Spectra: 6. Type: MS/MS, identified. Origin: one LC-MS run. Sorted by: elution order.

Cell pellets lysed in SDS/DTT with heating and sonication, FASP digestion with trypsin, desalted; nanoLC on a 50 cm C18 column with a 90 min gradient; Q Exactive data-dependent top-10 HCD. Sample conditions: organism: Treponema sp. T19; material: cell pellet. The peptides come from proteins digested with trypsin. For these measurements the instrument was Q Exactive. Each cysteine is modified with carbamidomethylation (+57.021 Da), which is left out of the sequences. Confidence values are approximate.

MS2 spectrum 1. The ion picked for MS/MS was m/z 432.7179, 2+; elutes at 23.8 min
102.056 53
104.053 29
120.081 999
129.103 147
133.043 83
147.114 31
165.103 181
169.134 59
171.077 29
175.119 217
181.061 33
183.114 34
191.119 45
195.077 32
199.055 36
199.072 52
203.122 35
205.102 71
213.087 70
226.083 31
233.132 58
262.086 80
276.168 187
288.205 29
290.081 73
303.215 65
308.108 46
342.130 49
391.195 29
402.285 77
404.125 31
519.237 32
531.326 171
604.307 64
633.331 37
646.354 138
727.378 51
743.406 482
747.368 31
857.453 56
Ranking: {"M[Oxidation]LNVDTR": "90%"}
Molecular formula: C34H61N11O13S
Monoisotopic mass: 863.4171 Da
Share of listed intensity explained: 14%
Bond coverage: 4 of 6
From protein: Alcohol dehydrogenase iron-type/glycerol dehydrogenase GldA domain-containing protein (HMPREF9195_00944, A0AA87NMD1)
Identified fragments:
104.053 immonium M
175.119 y1
233.132 a2
276.168 y2
391.195 y3
604.307 y5

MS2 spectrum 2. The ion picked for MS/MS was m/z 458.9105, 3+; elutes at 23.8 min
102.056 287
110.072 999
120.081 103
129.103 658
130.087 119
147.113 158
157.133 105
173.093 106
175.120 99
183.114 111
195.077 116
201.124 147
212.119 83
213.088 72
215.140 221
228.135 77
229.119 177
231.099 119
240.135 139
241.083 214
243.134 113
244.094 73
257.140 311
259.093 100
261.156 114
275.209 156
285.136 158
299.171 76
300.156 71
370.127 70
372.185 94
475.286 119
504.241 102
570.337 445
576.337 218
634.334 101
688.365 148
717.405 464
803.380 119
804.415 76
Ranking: {"IEEEANLTAEKK": "90%"}
Molecular formula: C58H99N15O23
Monoisotopic mass: 1373.7038 Da
Share of listed intensity explained: 28%
Bond coverage: 5 of 11
From protein: Ribonuclease Y (rny, A0AA87NRX5)
Identified fragments:
102.056 immonium E
129.103 y1-H2O
130.087 y1-NH3
147.113 y1
215.140 a2
243.134 b2
275.209 y2
475.286 y4
576.337 y5

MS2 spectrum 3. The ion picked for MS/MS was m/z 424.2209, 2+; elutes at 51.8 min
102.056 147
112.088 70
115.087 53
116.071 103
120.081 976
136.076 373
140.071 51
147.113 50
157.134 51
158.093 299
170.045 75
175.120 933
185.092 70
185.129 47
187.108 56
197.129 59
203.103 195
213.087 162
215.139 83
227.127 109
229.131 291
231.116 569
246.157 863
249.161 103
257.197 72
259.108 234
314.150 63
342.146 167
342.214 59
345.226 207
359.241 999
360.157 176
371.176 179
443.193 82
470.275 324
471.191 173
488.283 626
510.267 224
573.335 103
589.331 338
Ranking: {"[Gln->pyro-Glu]-QFTEIAR": "98%"}
Molecular formula: C38H58N10O12
Monoisotopic mass: 846.4236 Da
Share of listed intensity explained: 75%
Bond coverage: 5 of 6
Identified fragments:
102.056 immonium E
112.088 immonium R-NH3
120.081 immonium F
157.134 int. IA-CO
158.093 y1-NH3
175.120 y1
185.129 int. IA
229.131 y2-NH3
231.116 a2
246.157 y2
259.108 b2
342.146 b3-H2O
342.214 y3-NH3
359.241 y3
360.157 b3
470.275 y4-H2O
471.191 b4-H2O
488.283 y4
589.331 y5

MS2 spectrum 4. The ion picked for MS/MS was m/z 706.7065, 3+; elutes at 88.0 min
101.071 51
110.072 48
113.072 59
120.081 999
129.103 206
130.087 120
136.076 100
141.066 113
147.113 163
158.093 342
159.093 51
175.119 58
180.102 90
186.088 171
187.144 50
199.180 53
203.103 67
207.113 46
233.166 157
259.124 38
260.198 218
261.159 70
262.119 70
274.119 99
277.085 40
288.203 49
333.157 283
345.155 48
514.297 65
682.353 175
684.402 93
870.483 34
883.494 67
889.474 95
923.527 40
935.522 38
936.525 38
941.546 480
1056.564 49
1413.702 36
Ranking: {"NAFIIM[Oxidation]ENLDPARLEDLK": "90%"}
Molecular formula: C93H152N24O30S
Monoisotopic mass: 2117.0827 Da
Share of listed intensity explained: 69%
Bond coverage: 6 of 17
From protein: B3/B4 tRNA-binding domain-containing protein (HMPREF9195_01531, A0AA87TEJ6)
Identified fragments:
120.081 immonium F
129.103 y1-H2O
130.087 y1-NH3
147.113 y1
158.093 a2
186.088 b2
233.166 int. FI-CO
260.198 y2
261.159 int. FI
277.085 int. M[Oxidation]E
333.157 b3
682.353 int. PARLED
923.527 y8-H2O
941.546 y8
1056.564 y9

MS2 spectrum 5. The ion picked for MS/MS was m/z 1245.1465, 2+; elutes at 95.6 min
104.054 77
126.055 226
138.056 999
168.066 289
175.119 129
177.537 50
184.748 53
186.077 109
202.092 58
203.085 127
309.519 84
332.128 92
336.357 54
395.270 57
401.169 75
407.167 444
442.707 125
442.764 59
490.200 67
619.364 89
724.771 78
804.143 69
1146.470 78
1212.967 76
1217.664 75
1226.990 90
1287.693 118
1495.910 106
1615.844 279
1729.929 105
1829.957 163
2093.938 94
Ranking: {"MAEASVATLAQEENALLQTMLVR": "90%"}
Molecular formula: C105H181N29O36S2
Monoisotopic mass: 2488.2665 Da
Share of listed intensity explained: 25%
Bond coverage: 8 of 22
From protein: Uncharacterized protein (HMPREF9195_00233, A0AA87NMY5)
Identified fragments:
104.054 immonium M
175.119 y1
203.085 b2
332.128 b3
490.200 b5
619.364 y5
1287.693 y11
1615.844 y14
1829.957 y16

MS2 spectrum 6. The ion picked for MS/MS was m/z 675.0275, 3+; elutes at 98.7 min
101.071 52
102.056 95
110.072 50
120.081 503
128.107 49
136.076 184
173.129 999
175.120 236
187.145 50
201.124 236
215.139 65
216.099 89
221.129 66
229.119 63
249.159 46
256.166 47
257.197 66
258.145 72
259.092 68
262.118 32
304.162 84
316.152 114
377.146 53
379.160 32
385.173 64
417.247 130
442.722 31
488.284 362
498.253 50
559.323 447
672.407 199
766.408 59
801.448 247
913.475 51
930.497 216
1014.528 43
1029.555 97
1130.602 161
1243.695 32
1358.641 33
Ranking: {"SISDLYTLTVEELAALER": "99%"}
Molecular formula: C89H147N21O32
Monoisotopic mass: 2022.0521 Da
Share of listed intensity explained: 77%
Bond coverage: 12 of 17
From protein: DNA ligase (ligA, A0AA87TEU7)
Identified fragments:
102.056 immonium E
136.076 immonium Y
173.129 a2
175.120 y1
187.145 int. TL-CO
201.124 b2
215.139 int. TL
229.119 int. DL
256.166 int. LAA
259.092 int. EE
304.162 y2
316.152 int. ISD
385.173 b4-H2O
417.247 y3
488.284 y4
498.253 b5-H2O
559.323 y5
672.407 y6
801.448 y7
913.475 y8-NH3
930.497 y8
1029.555 y9
1130.602 y10
1243.695 y11